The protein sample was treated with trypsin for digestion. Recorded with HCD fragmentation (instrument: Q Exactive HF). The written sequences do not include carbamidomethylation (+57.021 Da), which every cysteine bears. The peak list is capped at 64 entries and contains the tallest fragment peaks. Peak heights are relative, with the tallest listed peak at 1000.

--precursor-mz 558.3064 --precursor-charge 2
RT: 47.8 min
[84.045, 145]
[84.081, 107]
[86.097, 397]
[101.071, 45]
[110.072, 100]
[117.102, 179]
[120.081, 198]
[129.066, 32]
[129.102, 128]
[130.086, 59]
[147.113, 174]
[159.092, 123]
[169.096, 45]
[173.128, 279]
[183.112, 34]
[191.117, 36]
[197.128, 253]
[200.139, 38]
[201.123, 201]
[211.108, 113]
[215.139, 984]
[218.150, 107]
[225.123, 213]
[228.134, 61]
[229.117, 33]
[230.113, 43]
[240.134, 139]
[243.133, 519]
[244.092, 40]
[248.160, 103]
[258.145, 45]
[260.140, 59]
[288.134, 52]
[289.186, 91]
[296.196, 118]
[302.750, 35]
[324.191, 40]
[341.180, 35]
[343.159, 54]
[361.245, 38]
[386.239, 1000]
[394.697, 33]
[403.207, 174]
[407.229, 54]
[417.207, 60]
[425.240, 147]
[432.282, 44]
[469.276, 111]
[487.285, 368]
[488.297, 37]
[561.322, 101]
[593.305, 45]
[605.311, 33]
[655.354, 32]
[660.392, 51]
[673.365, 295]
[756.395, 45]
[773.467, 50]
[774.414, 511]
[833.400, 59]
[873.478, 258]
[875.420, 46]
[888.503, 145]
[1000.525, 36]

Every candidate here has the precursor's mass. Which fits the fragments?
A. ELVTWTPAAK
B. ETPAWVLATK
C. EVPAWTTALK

Select A (ELVTWTPAAK). In terms of matched b and y ions, the counts are 9 for A, 3 for B and 3 for C.

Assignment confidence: high
Ion assignments:
y4 386.239
a2 215.139
b2 243.133
y7 774.414
imm(L/I) 86.097
y5 487.285
y6 673.365
y8 873.478
b2-H2O 225.123
y2-NH3 201.123
y1 147.113
b4-H2O 425.240
imm(E-H2O) 84.045
internal PAA 240.134
y1-H2O 129.102
imm(W) 159.092
y5-H2O 469.276
y2 218.150
imm(K-NH3) 84.081
y3 289.186
internal TW-CO 260.140
y1-NH3 130.086
internal TW 288.134
y7-H2O 756.395
internal PA 169.096
b3-H2O 324.191
y2-H2O 200.139
internal TPAA 341.180
y6-H2O 655.354
Another precursor seems to contribute: VQDLVEATLK, charge 2, m/z 558.32; its peaks: b2 228.134, b3 343.159, y3 361.245, y4 432.282, y5 561.322, y6 660.392, y8 888.503